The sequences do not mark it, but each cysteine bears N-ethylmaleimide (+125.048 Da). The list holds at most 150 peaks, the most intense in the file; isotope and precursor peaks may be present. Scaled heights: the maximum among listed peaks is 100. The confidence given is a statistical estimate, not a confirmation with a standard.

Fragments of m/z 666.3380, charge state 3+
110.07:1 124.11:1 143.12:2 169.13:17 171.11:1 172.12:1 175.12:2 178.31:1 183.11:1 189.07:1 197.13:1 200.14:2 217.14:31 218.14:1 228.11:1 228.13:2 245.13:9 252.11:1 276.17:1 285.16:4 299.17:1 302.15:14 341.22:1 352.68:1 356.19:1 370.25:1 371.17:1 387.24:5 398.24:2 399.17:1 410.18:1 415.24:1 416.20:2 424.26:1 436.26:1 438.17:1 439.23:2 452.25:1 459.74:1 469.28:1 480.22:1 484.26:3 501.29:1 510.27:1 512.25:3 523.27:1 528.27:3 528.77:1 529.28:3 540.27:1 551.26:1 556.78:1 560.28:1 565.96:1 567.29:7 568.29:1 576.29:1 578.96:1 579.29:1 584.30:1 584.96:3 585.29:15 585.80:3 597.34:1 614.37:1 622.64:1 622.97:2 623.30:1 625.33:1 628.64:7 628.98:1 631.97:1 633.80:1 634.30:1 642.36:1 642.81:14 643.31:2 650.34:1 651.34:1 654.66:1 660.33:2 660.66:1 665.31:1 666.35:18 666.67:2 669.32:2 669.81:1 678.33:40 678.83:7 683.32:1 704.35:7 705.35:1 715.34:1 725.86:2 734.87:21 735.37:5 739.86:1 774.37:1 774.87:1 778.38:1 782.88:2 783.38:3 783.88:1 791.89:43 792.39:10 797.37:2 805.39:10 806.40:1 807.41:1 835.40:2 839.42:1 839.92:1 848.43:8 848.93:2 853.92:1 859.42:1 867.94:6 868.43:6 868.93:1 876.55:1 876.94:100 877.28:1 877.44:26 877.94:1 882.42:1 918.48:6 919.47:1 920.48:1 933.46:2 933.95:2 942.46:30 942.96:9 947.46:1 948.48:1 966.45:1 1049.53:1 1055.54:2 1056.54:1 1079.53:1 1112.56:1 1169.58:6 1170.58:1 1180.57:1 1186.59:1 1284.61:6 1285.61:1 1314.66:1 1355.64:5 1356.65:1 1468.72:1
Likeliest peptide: IMGLNLADGGHLTHGAYTR (almost certain, 99%)
Calculated monoisotopic mass: 1995.9949 Da
Error: -1.4 ppm
Matched intensity: 85%
Cleavages seen: 18 of 18
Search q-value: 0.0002
Neutral mass: 1995.992 Da
Stretches of unproven order: none
Annotated peaks: y1 (175.12); y2 (276.17); y3 (439.23); y4 (510.27); y5 (567.29); y6 (704.35); y6^2+ (352.68); y7 (805.39); y8 (918.48); y8^2+ (459.74); y9 (1055.54); y9^2+ (528.27); y10 (1112.56); y10^2+ (556.78); y11 (1169.58); y11^2+ (585.29); y12 (1284.61); y12^2+ (642.81); y13 (1355.64); y13^2+ (678.33); y14 (1468.72); y14^2+ (734.87); y15^2+ (791.89); y16^2+ (848.43); y16^3+ (565.96); y17^2+ (876.94); y17^3+ (584.96); y18^3+ (628.64); b2 (245.13); b3 (302.15); b4 (415.24); b5 (529.28); b6 (642.36); b10 (942.46); b11 (1079.53); b11^2+ (540.27); y11-H2O^2+ (576.29); y12-H2O^2+ (633.80); y12-NH3^2+ (634.30); y13-H2O^2+ (669.32); y13-NH3^2+ (669.81); y14-H2O^2+ (725.86); y15-H2O^2+ (782.88); y15-NH3^2+ (783.38); y16-H2O^2+ (839.42); y17-H2O^2+ (867.94); y18-H2O^2+ (933.46); b5-NH3 (512.25); b6-NH3 (625.33); a2 (217.14); a4 (387.24); a5 (501.29); a6 (614.37); prec-H2O^3+ (660.33); internal GL-CO (143.12); internal GL (171.11); internal MG (189.07); internal LN-CO (200.14); internal LN (228.13); internal GGH (252.11); internal GLN (285.16); internal NLA (299.17); internal LNL (341.22); internal GLNL (398.24); internal MGLN (416.20); imm H (110.07); a2 iso1 (218.14); y9^2+ iso1 (528.77); y5 iso1 (568.29); y11^2+ iso1 (585.80); y18^3+ iso1 (628.98); y12^2+ iso1 (643.31); prec-H2O^3+ iso1 (660.66); y13^2+ iso1 (678.83); y6 iso1 (705.35); y14^2+ iso1 (735.37); y15-NH3^2+ iso1 (783.88); y15^2+ iso1 (792.39); y7 iso1 (806.40); y16-H2O^2+ iso1 (839.92); y16^2+ iso1 (848.93); y17-H2O^2+ iso1 (868.43); y17-H2O^2+ iso2 (868.93); y17^2+ iso1 (877.44); y17^2+ iso2 (877.94); y8 iso1 (919.47); y8 iso2 (920.48); y9 iso1 (1056.54); y11 iso1 (1170.58); y12 iso1 (1285.61); y13 iso1 (1356.65)

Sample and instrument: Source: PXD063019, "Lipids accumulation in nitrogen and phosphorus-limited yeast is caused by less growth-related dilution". Species in the dataset: Yarrowia lipolytica and Rhodotorula toruloides. Recorded for this sample: strain: IFO0880; material: cells; method: label-free data-dependent acquisition, Orbitrap Fusion Lumos. Proteolytic enzyme: trypsin. The technique used to fragment the peptides was HCD.